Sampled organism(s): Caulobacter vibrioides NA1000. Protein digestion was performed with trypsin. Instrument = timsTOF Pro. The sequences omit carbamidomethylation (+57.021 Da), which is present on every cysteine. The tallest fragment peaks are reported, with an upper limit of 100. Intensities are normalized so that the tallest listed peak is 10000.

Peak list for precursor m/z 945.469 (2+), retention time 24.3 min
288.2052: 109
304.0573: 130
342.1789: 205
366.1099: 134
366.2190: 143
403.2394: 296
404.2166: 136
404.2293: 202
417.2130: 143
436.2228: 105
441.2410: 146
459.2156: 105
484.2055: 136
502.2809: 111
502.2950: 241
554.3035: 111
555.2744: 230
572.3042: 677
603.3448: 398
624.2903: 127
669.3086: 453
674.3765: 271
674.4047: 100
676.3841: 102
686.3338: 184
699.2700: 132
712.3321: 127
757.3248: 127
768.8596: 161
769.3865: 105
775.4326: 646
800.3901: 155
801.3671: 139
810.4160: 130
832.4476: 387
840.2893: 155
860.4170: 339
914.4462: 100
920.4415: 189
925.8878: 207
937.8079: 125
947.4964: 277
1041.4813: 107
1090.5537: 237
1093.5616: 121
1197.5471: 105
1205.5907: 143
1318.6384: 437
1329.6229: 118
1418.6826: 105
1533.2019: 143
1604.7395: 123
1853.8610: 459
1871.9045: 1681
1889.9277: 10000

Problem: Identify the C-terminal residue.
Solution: R, that is, arginine.

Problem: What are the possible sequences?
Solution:
  GITSNVNNGSNGTATVDLR	0.99

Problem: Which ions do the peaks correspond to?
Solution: 288.21 y2, 502.30 y4, 554.30 b6-H2O, 555.27 b6-NH3, 572.30 b6, 603.34 y5, 669.31 b7-NH3, 674.38 y6, 686.33 b7, 775.43 y7, 800.39 b8, 801.37 y16-NH3 2+, 832.45 y8, 860.42 y17 2+, 1090.55 y11, 1318.64 y13, 1889.93 precursor

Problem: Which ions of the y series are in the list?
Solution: y2, y4, y5, y6, y7, y8, y11, y13 and y17.

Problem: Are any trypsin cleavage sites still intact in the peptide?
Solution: No missed sites.